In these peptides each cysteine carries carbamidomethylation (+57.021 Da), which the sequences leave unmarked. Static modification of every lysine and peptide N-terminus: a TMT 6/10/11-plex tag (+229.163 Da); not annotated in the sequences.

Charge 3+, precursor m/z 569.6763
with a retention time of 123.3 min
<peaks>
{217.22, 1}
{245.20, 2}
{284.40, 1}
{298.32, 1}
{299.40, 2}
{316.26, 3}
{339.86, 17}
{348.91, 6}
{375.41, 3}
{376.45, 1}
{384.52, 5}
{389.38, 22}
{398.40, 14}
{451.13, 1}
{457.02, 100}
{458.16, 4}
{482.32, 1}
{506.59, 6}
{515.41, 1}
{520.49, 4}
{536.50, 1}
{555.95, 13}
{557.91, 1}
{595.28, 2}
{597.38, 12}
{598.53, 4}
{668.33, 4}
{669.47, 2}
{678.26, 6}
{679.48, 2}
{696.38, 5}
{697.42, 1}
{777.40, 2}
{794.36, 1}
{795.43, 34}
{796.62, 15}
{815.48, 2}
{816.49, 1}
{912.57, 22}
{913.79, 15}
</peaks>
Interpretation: HDLTVPFAPVLLR [firm, 99%]
Mods: only the fixed ones; Precursor error: -0.7 ppm; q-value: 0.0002; Taxon: Paratrimastix pyriformis; Observed mass: 1706.007 Da
Ions assigned:
  597.38 y5+
  299.40 y5++
  815.48 y7+
  912.57 y8+
  457.02 y8++
  506.59 y9++
  696.38 b4+
  348.91 b4++
  795.43 b5+
  398.40 b5++
  520.49 b7++
  555.95 b8++
  678.26 b4-H2O+
  339.86 b4-H2O++
  777.40 b5-H2O+
  389.38 b5-H2O++
  598.53 y5+ isotope
  697.42 b4+ isotope
  796.62 b5+ isotope
  816.49 y7+ isotope

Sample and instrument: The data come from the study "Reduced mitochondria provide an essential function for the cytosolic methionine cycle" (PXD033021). The origin of the sample is Paratrimastix pyriformis. Conditions of this sample: material: cells; tmt channels: differential centrifugation subcellular fractions (LOPIT). Digestion of the proteins employed trypsin. Setup: Orbitrap Fusion, CID. The fragment scans are low resolution (about ±0.5 m/z).